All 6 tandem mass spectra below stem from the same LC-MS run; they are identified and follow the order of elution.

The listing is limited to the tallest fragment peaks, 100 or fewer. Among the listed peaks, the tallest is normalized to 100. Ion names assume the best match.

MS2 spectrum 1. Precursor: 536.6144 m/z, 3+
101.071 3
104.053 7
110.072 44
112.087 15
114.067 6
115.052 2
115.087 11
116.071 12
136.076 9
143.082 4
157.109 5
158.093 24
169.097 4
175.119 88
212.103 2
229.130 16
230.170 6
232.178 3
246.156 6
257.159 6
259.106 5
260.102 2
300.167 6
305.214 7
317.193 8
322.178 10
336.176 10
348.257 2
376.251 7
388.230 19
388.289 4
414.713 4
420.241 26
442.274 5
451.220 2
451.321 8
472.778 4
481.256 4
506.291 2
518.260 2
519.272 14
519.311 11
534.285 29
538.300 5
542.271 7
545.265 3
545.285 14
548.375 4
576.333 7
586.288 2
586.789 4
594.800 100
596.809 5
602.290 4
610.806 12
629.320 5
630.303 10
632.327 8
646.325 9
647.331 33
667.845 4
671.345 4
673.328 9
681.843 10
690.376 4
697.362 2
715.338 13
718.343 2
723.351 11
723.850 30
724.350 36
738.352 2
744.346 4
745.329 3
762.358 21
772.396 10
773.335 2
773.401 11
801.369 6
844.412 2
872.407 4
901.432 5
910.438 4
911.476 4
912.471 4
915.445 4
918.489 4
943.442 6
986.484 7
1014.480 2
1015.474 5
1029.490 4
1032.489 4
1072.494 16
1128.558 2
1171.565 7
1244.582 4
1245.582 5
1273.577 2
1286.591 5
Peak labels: y11^2 = 594.80, y1 = 175.12, y6 = 647.33, b1 = 420.24, y1-NH3 = 158.09, y7 = 762.36, y4 = 388.23, y10-NH3 = 1072.49, y2-NH3 = 229.13, immonium R-NH3 = 112.09, y5 = 519.27, b7^2 = 545.29, b8^2 = 610.81, int. AA-CO = 115.09, b2 = 519.31, y6-NH3 = 630.30, b10^2 = 681.84, b9^2 = 646.33, b10-NH3^2 = 673.33, y3 = 317.19, b3 = 576.33, tag ion = 305.21, immonium M = 104.05, y11-NH3 = 1171.57, y2 = 246.16, y3-NH3 = 300.17, y8-NH3 = 901.43, y1-H2O = 157.11, y9-NH3 = 1015.47, b4 = 690.38, int. AA = 143.08, b6^2 = 481.26, b8-NH3^2 = 602.29, y7-H2O = 744.35, immonium Q = 101.07, y10^2 = 545.27, y7-NH3 = 745.33, y8-NH3^2 = 451.22, y11-NH3^2 = 586.29
Interpretation: (tmtpro)-DVGNRDQMAAAR
Confidence in the match: 0.99
Share of listed intensity explained: 57%; From protein: Catenin alpha-1 (Ctnna1, P26231); Protein positions: 200-211

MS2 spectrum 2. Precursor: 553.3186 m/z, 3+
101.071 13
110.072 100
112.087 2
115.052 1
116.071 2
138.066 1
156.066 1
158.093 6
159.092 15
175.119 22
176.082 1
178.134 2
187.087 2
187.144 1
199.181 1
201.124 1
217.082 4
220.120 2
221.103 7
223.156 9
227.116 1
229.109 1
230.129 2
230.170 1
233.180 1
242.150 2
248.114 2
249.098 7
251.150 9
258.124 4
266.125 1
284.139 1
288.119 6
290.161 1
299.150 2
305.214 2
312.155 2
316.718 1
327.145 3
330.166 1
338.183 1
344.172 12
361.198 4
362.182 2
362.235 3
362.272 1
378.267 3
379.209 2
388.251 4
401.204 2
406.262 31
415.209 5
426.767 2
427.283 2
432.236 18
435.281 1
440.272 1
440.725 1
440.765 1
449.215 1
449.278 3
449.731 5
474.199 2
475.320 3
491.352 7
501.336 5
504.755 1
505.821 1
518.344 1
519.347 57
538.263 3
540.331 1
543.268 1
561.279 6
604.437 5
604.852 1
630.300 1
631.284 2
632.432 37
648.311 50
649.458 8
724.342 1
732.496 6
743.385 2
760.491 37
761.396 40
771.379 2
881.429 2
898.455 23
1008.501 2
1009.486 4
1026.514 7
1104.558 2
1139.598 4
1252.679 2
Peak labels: immonium H = 110.07, b2 = 519.35, y5 = 648.31, y6 = 761.40, b3 = 632.43, b4 = 760.49, b1 = 406.26, y7 = 898.46, y1 = 175.12, y3 = 432.24, immonium W = 159.09, immonium Q = 101.07, y2-NH3 = 344.17, int. HL = 251.15, int. HL-CO = 223.16, a2 = 491.35, y8 = 1026.51, a4 = 732.50, int. SEA = 288.12, y1-NH3 = 158.09, y4 = 561.28, b2-H2O = 501.34, a3 = 604.44, y3-NH3 = 415.21, y7^2 = 449.73, y8-NH3 = 1009.49, int. AW = 258.12, y9 = 1139.60, y2 = 361.20, int. SE = 217.08, b5^2 = 449.28, a1 = 378.27, tag ion = 305.21, y6-H2O = 743.39, immonium R-NH3 = 112.09, int. AW-CO = 230.13, int. LSE-H2O = 312.16, int. LQH = 379.21, y5-NH3 = 631.28, y7-NH3 = 881.43, int. SEAW = 474.20, y10 = 1252.68, y8-H2O = 1008.50, int. LSEA = 401.20, int. LQ = 242.15, int. QH = 266.13, y5-H2O = 630.30, b5-NH3^2 = 440.77, y8-H2O^2 = 504.76, b8-H2O^2 = 604.85, int. LS = 201.12, int. HLS = 338.18, y7-H2O^2 = 440.73, int. LSE = 330.17, b7-H2O^2 = 540.33, y4-H2O = 543.27, b5-H2O^2 = 440.27, b6^2 = 505.82
Interpretation: (tmtpro)-TILQHLSEAWR
Confidence in the match: 0.99
Share of listed intensity explained: 88%; From protein: Pre-mRNA-processing-splicing factor 8 (Prpf8, Q99PV0); Protein positions: 708-718

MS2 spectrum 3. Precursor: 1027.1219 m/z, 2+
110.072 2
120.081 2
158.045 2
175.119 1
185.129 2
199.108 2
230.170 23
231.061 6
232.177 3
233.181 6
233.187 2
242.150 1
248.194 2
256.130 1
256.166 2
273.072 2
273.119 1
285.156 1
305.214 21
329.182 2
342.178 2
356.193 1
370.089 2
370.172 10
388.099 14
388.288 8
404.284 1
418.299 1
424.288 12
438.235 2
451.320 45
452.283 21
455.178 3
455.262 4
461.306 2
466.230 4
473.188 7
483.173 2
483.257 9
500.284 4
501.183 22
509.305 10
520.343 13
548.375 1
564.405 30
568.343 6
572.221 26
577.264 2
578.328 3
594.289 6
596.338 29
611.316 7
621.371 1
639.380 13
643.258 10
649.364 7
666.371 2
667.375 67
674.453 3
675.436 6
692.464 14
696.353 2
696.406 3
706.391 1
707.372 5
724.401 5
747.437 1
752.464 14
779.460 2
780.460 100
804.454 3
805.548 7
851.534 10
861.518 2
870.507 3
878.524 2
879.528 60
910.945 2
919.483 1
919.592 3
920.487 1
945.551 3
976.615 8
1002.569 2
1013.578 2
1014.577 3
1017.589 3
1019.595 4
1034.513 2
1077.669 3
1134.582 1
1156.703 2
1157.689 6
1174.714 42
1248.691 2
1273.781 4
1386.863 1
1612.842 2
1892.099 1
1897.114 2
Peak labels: b5 = 780.46, b4 = 667.38, b6 = 879.53, y1 = 451.32, y8 = 1174.71, y2 = 564.41, b3 = 596.34, b1 = 452.28, tag ion = 305.21, a5 = 752.46, y3 = 692.46, a4 = 639.38, a1 = 424.29, b2 = 509.31, int. PTGN = 370.17, a6 = 851.53, int. PTGNL = 483.26, y6 = 976.62, b4-H2O = 649.36, y4 = 805.55, int. PTGNLQ = 611.32, y3-NH3 = 675.44, a3 = 568.34, y8-NH3 = 1157.69, y9 = 1273.78, y3-H2O = 674.45, y5 = 919.59, y7 = 1077.67, b3-H2O = 578.33, b10 = 1248.69, y8-H2O = 1156.70, int. GSAL = 329.18, int. PT = 199.11, b6-H2O = 861.52, int. AL = 185.13, immonium F = 120.08, int. NLQ = 356.19, int. PTG = 256.13, int. LQ = 242.15, y10 = 1386.86, int. TGN = 273.12, int. GNL = 285.16
Interpretation: (tmtpro)-FGSALVPTGNLQLK(tmtpro)
Confidence in the match: 0.99
Share of listed intensity explained: 71%; From protein: Queuine tRNA-ribosyltransferase catalytic subunit 1 (Qtrt1, Q9JMA2); Protein positions: 289-302

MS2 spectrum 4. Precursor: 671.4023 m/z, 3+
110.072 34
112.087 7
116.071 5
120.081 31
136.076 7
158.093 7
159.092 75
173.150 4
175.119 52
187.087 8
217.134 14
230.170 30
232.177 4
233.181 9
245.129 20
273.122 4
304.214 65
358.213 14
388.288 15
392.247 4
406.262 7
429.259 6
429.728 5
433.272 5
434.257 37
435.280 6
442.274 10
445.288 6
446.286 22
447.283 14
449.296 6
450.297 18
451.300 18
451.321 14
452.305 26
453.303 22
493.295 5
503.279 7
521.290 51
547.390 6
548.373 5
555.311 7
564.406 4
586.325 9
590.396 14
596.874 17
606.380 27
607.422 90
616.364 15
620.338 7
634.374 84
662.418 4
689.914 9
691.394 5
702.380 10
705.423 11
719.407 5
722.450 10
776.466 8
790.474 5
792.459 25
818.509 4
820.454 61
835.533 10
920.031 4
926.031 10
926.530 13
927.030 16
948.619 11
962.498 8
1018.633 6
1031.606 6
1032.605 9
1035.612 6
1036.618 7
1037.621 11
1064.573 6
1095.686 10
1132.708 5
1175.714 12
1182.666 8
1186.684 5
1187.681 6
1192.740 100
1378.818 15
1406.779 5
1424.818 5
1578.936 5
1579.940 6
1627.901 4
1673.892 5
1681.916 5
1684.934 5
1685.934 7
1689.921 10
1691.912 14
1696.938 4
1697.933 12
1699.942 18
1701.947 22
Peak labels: y7 = 1192.74, y2 = 607.42, b3 = 634.37, immonium W = 159.09, y2^2 = 304.21, b4 = 820.45, y1 = 175.12, b2 = 521.29, b1 = 434.26, immonium F = 120.08, a3 = 606.38, a4 = 792.46, int. PF = 245.13, y7^2 = 596.87, y8 = 1378.82, b3-H2O = 616.36, int. PFL = 358.21, y2-NH3 = 590.40, int. PF-CO = 217.13, y7-NH3 = 1175.71, y3-NH3 = 705.42, y5 = 948.62, y6 = 1095.69, y4 = 835.53, y3 = 722.45, y8^2 = 689.91, int. PFLID = 586.33, y1-NH3 = 158.09, a1 = 406.26, immonium R-NH3 = 112.09, b2-H2O = 503.28, b6 = 1064.57, int. PFLIDK(tmtpro) = 1018.63, y10 isotope = 1579.94, a2 = 493.30, y10 = 1578.94, y4-NH3 = 818.51
Interpretation: (tmtpro)-ESLWPFLIDK(tmtpro)R
Confidence in the match: 0.99
Share of listed intensity explained: 61%; From protein: Methionine adenosyltransferase 2 subunit beta (Mat2b, Q99LB6); Protein positions: 317-327

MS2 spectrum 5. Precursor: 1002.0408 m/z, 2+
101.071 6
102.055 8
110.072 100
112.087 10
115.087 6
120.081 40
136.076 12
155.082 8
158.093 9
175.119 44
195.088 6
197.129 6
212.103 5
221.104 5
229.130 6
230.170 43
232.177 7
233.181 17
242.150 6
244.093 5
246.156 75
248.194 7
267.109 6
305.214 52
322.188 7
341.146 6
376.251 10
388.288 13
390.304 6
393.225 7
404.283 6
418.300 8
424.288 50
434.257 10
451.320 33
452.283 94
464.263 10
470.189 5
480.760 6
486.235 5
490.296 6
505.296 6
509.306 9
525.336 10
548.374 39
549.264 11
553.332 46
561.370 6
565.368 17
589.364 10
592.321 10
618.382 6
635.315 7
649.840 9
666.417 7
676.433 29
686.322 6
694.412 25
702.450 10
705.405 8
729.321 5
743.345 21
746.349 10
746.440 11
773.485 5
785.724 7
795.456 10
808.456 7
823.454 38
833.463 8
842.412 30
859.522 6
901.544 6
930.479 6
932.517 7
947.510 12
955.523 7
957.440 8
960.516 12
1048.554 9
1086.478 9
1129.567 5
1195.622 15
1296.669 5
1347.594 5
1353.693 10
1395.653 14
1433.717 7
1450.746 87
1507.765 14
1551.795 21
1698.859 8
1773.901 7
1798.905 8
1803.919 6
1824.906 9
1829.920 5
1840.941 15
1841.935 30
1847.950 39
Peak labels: b1 = 452.28, y13 = 1450.75, tag ion = 305.21, a1 = 424.29, b2 = 553.33, y1 = 175.12, immonium F = 120.08, y14 = 1551.80, y10 = 1195.62, y8 = 947.51, y4 = 464.26, immonium R-NH3 = 112.09, a2 = 525.34, y12 = 1353.69, y5 = 592.32, y9 = 1048.55, y1-NH3 = 158.09, y6 = 705.41, y7 = 833.46, b6 = 955.52, b5 = 808.46, y2 = 322.19, y3 = 393.23, y13-NH3 = 1433.72, y8-NH3 = 930.48, immonium Q = 101.07, y11 = 1296.67
Interpretation: (tmtpro)-FTPGTFTNQIQAAFR
Confidence in the match: 0.99
Share of listed intensity explained: 38%; From protein: Small ribosomal subunit protein uS2 (Rpsa, P14206); Protein positions: 103-117

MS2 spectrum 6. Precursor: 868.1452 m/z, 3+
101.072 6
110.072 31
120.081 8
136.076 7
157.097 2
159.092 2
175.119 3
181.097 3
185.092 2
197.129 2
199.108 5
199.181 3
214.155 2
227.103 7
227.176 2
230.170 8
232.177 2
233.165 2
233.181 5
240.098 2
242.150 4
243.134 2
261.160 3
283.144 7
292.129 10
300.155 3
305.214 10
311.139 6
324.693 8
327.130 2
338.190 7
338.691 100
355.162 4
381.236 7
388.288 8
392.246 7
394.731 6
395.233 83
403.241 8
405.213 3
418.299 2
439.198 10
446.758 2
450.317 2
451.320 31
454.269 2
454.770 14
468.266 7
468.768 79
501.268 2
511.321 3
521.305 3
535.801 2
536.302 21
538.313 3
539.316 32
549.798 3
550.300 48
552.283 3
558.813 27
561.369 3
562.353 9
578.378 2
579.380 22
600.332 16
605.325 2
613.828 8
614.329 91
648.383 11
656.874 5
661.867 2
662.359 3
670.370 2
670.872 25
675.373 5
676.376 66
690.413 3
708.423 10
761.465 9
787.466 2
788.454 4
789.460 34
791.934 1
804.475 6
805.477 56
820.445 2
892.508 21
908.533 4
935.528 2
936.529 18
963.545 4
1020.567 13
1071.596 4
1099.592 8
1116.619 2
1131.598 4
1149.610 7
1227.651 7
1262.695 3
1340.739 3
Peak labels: b3^2 = 338.69, b7^2 = 614.33, b4^2 = 395.23, b5^2 = 468.77, b3 = 676.38, y4 = 805.48, b6^2 = 550.30, b4 = 789.46, b2 = 539.32, y1 = 451.32, immonium H = 110.07, b8^2 = 670.87, y2 = 579.38, y5 = 892.51, b5 = 936.53, y7 = 1020.57, a3 = 648.38, int. YQ = 292.13, y3 = 708.42, tag ion = 305.21, int. FYQ = 439.20, a4 = 761.47, y2-NH3 = 562.35, b6 = 1099.59, immonium F = 120.08, y4^2 = 403.24, int. FY-CO = 283.14, y8 = 1149.61, b1 = 392.25, immonium Y = 136.08, b7 = 1227.65, int. PE = 227.10, immonium Q = 101.07, y4-NH3^2 = 394.73, int. FY = 311.14, int. PE-CO = 199.11, int. PEQ = 355.16, y6 = 963.55, y8-H2O = 1131.60, a5 = 908.53, a6 = 1071.60, y4-NH3 = 788.45, int. QL = 242.15, y9 = 1262.70, int. IFYQ = 552.28, y3-H2O = 690.41, int. IF = 261.16, b2-H2O = 521.31, a2 = 511.32, y2-H2O = 561.37, b8 = 1340.74, int. YQL = 405.21, int. LI-CO = 199.18, int. IEG = 300.16, b8-NH3^2 = 662.36, int. SP = 185.09, int. SP-CO = 157.10, int. QL-CO = 214.16, int. LI = 227.18, b11^2 = 820.45, y5^2 = 446.76, int. IF-CO = 233.17, b7-H2O^2 = 605.33, int. IE = 243.13, y4-H2O = 787.47, b8-H2O^2 = 661.87, b10^2 = 791.93
Interpretation: (tmtpro)-SFHIFYQLIEGASPEQK(tmtpro)
Confidence in the match: 0.99
Share of listed intensity explained: 84%; From protein: Unconventional myosin-Ie (Myo1e, E9Q634); Protein positions: 208-224

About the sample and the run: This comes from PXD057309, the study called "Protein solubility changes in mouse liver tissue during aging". Sample source (organism): Mus musculus. The proteins had been digested by trypsin. Precursors were fragmented using HCD; instrument: Orbitrap Exploris 480.